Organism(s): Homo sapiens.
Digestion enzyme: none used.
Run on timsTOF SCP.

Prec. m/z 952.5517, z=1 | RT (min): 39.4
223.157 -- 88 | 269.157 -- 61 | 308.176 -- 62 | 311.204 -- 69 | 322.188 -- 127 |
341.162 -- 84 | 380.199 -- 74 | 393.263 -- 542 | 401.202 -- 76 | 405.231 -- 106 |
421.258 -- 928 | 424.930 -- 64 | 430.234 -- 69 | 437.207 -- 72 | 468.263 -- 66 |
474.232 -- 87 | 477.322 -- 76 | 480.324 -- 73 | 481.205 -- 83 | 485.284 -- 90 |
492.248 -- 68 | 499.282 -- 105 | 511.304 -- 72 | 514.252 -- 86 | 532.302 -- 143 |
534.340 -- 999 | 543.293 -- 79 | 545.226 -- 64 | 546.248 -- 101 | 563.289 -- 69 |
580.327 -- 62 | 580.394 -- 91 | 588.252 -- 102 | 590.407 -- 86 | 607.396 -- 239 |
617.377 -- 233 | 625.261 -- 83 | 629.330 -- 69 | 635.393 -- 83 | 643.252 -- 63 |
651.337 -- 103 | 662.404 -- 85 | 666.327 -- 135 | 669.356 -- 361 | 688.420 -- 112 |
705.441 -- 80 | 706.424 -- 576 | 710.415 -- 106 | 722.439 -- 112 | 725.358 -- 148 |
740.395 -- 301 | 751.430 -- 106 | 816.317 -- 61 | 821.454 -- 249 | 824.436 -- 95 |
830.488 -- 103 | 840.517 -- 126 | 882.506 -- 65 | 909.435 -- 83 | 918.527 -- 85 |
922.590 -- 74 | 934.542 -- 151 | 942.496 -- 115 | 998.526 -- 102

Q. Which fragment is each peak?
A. int. LAH (322.19) | a4 (393.26) | y4-18 (401.20) | b4 (421.26) | y5 (532.30) | b5 (534.34) | a6 (607.40) | b6-18 (617.38) | b6 (635.39) | y6-18 (651.34) | y6 (669.36) | b7-18 (688.42) | b7 (706.42) | y7 (740.40) | b8 (821.45) | precursor-18 (934.54)

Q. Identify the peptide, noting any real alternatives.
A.
* VLAHITADI (prob. 99%)